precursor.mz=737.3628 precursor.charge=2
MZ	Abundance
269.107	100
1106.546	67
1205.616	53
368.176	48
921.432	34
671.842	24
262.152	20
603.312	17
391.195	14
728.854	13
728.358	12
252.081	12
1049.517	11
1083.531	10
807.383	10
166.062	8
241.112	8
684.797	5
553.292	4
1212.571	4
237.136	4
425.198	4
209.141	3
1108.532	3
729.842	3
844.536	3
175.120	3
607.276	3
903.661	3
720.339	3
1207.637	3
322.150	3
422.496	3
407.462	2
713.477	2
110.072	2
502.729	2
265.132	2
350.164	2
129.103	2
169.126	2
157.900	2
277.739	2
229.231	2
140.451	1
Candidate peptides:
1. MHVGKNTVTDESR [very high, 99%]
Formula: C59H100N20O22S
Intensity explained: 88%
Bonds covered: 10 of 12
Protein: Intraflagellar transport protein 70A (IFT70A, Q86WT1)
Taxon: Homo sapiens
Observed mass: 1472.711 Da
Residues the ladder does not order: T7-V8, T9-D10
Marked peaks:
| m/z | ion |
|---|---|
| 175.120 | y1 |
| 262.152 | y2 |
| 391.195 | y3 |
| 607.276 | y5 |
| 807.383 | y7 |
| 921.432 | y8 |
| 1049.517 | y9 |
| 1106.546 | y10 |
| 1205.616 | y11 |
| 603.312 | y11^2 |
| 671.842 | y12^2 |
| 269.107 | b2 |
| 368.176 | b3 |
| 425.198 | b4 |
| 553.292 | b5 |
| 1083.531 | b10 |
| 1212.571 | b11 |
| 350.164 | b3-H2O |
| 241.112 | a2 |
| 728.358 | p-H2O^2 |
| 728.854 | p-NH3^2 |
| 209.141 | int HV-CO |
| 237.136 | int HV |
| 110.072 | immonium H |

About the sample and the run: Material from Homo sapiens was analysed. Digestion enzyme: trypsin. Tandem mass spectra were obtained by HCD.